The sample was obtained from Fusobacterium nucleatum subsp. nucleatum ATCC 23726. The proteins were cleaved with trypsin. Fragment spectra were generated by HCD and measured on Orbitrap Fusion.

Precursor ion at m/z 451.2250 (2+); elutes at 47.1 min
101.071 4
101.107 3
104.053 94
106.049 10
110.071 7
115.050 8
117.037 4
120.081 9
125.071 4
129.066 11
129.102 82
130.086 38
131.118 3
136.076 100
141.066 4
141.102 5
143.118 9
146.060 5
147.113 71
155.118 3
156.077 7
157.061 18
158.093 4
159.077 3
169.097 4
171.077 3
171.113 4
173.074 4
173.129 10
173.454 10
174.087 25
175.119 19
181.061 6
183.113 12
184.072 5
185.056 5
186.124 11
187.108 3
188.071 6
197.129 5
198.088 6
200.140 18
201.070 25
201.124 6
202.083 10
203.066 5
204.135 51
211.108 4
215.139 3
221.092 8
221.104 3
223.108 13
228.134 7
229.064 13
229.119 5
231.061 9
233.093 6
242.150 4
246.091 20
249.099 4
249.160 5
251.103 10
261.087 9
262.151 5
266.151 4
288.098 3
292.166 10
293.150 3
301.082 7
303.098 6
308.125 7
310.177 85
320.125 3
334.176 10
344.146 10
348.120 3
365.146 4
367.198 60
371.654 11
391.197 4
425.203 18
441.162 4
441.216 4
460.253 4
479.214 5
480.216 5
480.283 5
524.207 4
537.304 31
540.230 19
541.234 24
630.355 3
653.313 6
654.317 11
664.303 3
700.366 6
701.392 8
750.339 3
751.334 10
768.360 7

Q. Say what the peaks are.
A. 147.113 = y1, 204.135 = y2, 367.198 = y3, 480.283 = y4, 537.304 = y5, 700.366 = y6, 202.083 = b2, 365.146 = b3, 129.102 = y1-H2O, 130.086 = y1-NH3, 186.124 = y2-H2O, 187.108 = y2-NH3, 184.072 = b2-H2O, 185.056 = b2-NH3, 348.120 = b3-NH3, 174.087 = a2, 308.125 = int SYG, 334.176 = int YGI, 391.197 = int GIYG, 101.107 = imm. K, 136.076 = imm. Y

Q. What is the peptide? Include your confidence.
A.
#1 NSYGIYGK: 99%

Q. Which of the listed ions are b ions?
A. b2 and b3.

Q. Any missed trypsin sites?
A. Missed sites: 0.

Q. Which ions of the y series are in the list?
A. y1, y2, y3, y4, y5 and y6.

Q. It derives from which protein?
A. Autotransporter beta-domain protein (HMPREF0397_0697, D5RBW2), residues 1318 to 1325.